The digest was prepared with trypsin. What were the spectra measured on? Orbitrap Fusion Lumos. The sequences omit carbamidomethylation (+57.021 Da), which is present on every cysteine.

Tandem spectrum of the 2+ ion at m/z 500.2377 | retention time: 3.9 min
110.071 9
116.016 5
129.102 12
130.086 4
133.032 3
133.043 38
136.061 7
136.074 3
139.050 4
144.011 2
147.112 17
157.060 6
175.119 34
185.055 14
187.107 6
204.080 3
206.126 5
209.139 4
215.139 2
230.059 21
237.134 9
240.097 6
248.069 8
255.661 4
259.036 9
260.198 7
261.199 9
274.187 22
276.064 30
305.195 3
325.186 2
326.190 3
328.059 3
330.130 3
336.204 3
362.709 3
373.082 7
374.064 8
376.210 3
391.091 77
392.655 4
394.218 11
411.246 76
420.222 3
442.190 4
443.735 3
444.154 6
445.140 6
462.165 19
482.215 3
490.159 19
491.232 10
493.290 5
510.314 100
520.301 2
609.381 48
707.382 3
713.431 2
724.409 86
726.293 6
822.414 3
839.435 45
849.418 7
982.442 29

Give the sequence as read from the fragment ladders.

A neutral mass of 998.461 Da follows from the precursor at m/z 500.2377 with charge 2+.

From the C-terminus, the y series, with water plus one proton (19.018) as its origin:
y1 175.119: +156.101 = R
y2 274.187: +99.068 = V
y3 411.246: +137.059 = H
y4 510.314: +99.068 = V
y5 609.381: +99.067 = V
y6 724.409: +115.028 = D
y7 839.435: +115.026 = D
Remaining mass between the last y ion and MH+: 160.03 = C(+57.02)

We read the b series from the N-terminus, starting from a proton (1.007):
b2 276.064: +275.057 = a gap consistent with C(+57.02) + D
b3 391.091: +115.027 = D
b4 490.159: +99.068 = V
b6 726.293: +236.134 = a gap consistent with H + V
(MH+ - H2O) less the final b ion: 255.16 = a gap consistent with R + V

Peptide matched to the spectrum: CDDVVHVR, computed mass 998.460 Da.

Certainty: confident, 99%
Fragment annotation:
175.119 → y1
274.187 → y2
411.246 → y3
510.314 → y4
255.661 → y4 2+
609.381 → y5
305.195 → y5 2+
724.409 → y6
362.709 → y6 2+
839.435 → y7
420.222 → y7 2+
276.064 → b2
391.091 → b3
490.159 → b4
726.293 → b6
394.218 → y3-NH3
493.290 → y4-NH3
707.382 → y6-NH3
822.414 → y7-NH3
373.082 → b3-H2O
133.043 → a1
248.069 → a2
462.165 → a4
491.232 → precursor-H2O 2+
209.139 → int(VH-CO)
237.134 → int(VH)
330.130 → int(DDV)
336.204 → int(VVH)
110.071 → immonium H